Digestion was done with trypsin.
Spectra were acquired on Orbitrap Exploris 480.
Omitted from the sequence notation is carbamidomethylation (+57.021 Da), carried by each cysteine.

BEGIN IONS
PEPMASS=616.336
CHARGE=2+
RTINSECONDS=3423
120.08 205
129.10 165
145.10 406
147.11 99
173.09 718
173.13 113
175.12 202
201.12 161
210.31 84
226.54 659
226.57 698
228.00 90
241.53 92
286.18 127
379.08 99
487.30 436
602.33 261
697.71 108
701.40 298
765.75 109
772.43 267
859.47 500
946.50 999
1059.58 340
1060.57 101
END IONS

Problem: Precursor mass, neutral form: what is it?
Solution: 1230.657 Da, i.e. (m/z − 1.00728) × 2.

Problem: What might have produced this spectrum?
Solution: {"TALSSAVDALQR": "99%"}

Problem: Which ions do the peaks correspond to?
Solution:
- 946.50: y9
- 173.09: b2
- 859.47: y8
- 487.30: y4
- 145.10: a2
- 1059.58: y10
- 701.40: y6
- 772.43: y7
- 602.33: y5
- 175.12: y1
- 201.12: internal LS
- 286.18: b3
- 173.13: internal LS-CO

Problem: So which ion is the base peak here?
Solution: Ion y9 is the peak at m/z 946.50: the last 9 residues (SSAVDALQR), charge 1+.

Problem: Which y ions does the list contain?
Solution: y1, y4, y5, y6, y7, y8, y9 and y10.

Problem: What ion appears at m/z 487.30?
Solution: At m/z 487.30: y4, corresponding to the last 4 residues (ALQR), charge 1+.